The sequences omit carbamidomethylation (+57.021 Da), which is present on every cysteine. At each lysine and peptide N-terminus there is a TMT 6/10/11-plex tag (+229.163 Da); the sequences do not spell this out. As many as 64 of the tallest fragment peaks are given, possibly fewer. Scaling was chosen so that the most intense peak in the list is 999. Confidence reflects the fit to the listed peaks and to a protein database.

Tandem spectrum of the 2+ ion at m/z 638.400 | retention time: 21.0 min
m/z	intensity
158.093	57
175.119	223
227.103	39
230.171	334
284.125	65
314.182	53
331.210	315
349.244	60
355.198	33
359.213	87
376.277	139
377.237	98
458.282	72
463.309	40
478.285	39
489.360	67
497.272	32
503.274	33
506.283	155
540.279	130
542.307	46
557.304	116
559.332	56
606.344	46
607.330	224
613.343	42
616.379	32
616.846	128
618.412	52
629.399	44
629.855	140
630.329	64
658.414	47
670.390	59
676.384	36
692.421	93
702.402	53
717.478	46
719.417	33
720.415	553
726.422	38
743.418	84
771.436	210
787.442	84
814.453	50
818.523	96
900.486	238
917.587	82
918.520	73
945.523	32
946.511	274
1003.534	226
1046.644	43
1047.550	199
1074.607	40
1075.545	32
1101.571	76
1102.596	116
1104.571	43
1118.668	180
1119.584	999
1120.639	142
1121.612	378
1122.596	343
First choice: EVTVELK [0.90]
Modified residues: only the fixed ones
Molecular formula: C52[13C]8H104N10[15N]2O17
Explained intensity: 14%
From protein: Sm-like protein LSM2 (CHLRE_10g441950v5, A8IIA2)
Residues: 14-20
Residues the ladder does not order: none
Peak annotations:
158.093	57	none
175.119	223	none
227.103	39	none
230.171	334	cleaved tag
284.125	65	none
314.182	53	none
331.210	315	none
349.244	60	none
355.198	33	none
359.213	87	b1+
376.277	139	y1+
377.237	98	none
458.282	72	b2+
463.309	40	none
478.285	39	none
489.360	67	y2+
497.272	32	none
503.274	33	none
506.283	155	none
540.279	130	none
542.307	46	none
557.304	116	none
559.332	56	b3+
606.344	46	none
607.330	224	none
613.343	42	none
616.379	32	none
616.846	128	none
618.412	52	y3+
629.399	44	prec-H2O++
629.855	140	none
630.329	64	none
658.414	47	none
670.390	59	none
676.384	36	none
692.421	93	none
702.402	53	none
717.478	46	y4+
719.417	33	none
720.415	553	none
726.422	38	none
743.418	84	none
771.436	210	none
787.442	84	b5+
814.453	50	none
818.523	96	y5+
900.486	238	none
917.587	82	y6+
918.520	73	none
945.523	32	none
946.511	274	none
1003.534	226	none
1046.644	43	none
1047.550	199	none
1074.607	40	none
1075.545	32	none
1101.571	76	none
1102.596	116	none
1104.571	43	none
1118.668	180	none
1119.584	999	none
1120.639	142	none
1121.612	378	none
1122.596	343	none
Probably mixed in: FETLPEGVR, 2+, precursor 638.86. Ions: y1+ 175.119, y3+ 331.210, b2+ 506.283, y5+ 557.304, b3+ 607.330, y6+ 670.390, b4+ 720.415, y7+ 771.436, y8+ 900.486, b6+ 946.511, b7+ 1003.534, b8+ 1102.596

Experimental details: The sample was obtained from Chlamydomonas reinhardtii. Cells grown in TAP or nitrogen-free TAP under continuous light at 25 °C; extracellular vesicles isolated from culture medium and proteins analysed by LC-MS/MS on an Orbitrap Fusion. Sample conditions: material: extracellular vesicles from culture medium. The peptides come from proteins digested with trypsin. Peptides were fragmented with HCD and the spectra were recorded on Orbitrap Fusion.